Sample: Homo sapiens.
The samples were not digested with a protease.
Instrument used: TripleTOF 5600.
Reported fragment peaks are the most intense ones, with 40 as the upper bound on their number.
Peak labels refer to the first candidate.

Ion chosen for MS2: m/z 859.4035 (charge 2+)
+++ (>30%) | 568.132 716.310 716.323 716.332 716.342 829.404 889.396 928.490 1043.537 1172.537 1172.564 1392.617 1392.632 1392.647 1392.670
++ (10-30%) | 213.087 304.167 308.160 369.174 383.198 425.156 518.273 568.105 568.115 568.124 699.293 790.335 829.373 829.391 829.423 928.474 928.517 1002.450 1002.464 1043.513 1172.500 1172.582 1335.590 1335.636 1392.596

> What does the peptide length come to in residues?
15 residues long.

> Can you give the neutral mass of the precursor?
1716.792 Da = 2 × (m/z − 1.00728).

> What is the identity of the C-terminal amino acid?
That is glutamate (E).

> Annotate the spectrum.
213.087 is b2+; 304.167 is y2+; 308.160 is b3-H2O+; 383.198 is b4+; 699.293 is y6-NH3+; 716.323 is y6+; 790.335 is b7+; 829.404 is y7+; 889.396 is b8+; 928.474 is y8+; 1002.464 is b9+; 1043.513 is y9+; 1172.537 is y10+; 1335.590 is y11+; 1392.632 is y12+

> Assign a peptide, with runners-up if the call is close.
DPLGYEDVIPEADRE (0.99)